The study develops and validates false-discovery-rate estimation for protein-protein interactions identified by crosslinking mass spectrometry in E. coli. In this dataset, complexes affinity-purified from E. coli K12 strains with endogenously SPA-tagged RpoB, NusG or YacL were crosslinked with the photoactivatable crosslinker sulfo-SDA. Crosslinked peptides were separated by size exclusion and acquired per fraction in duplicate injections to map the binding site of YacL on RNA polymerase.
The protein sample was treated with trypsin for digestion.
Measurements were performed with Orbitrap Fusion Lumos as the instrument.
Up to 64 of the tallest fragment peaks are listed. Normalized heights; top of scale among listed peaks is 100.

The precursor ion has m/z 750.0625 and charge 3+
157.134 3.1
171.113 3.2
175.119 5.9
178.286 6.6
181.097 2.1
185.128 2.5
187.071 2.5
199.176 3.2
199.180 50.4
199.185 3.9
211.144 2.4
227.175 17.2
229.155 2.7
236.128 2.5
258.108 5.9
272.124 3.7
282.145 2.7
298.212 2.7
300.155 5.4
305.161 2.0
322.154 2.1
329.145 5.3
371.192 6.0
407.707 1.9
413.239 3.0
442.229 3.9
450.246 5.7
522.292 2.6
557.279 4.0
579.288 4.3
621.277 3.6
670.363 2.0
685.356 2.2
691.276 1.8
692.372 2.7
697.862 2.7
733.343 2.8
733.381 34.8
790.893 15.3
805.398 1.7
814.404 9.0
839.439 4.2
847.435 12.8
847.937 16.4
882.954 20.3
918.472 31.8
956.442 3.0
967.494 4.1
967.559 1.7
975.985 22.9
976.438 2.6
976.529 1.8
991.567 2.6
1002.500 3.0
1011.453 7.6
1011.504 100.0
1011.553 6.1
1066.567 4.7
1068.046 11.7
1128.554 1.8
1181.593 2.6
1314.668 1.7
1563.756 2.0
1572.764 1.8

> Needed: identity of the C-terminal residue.
R (arginine).

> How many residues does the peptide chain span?
It has 20 residues.

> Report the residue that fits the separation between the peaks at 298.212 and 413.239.
The gap amounts to 115.027; the matching residue is aspartate (D) at residue mass 115.027.

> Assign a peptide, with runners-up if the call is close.
IIADAAIDAGRDVQFIEQFR, probability 0.99

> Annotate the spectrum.
y1	175.119
y3	450.246
y4	579.288
y5	692.372
y6	839.439
y7	967.494
y8	1066.567
y9	1181.593
y11++	697.862
y12++	733.381
y13++	790.893
y14++	847.435
y15++	882.954
y16++	918.472
y17++	975.985
y18++	1011.504
y19++	1068.046
b2	227.175
b3	298.212
b4	413.239
y2-NH3	305.161
y13-NH3	1563.756
y18-H2O++	1002.500
a2	199.180
internal-IA-CO	157.134
internal-IA	185.128
internal-AD	187.071
internal-EQ	258.108
internal-IAD	300.155
internal-ADAA	329.145
internal-IEQ	371.192
y14++ M+1	847.937

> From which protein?
Ribosomal RNA large subunit methyltransferase I (rlmI, Q8XD85), residues 352 to 371.

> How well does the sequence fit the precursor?
The calculated m/z is 750.0622, so the error is +0.4 ppm.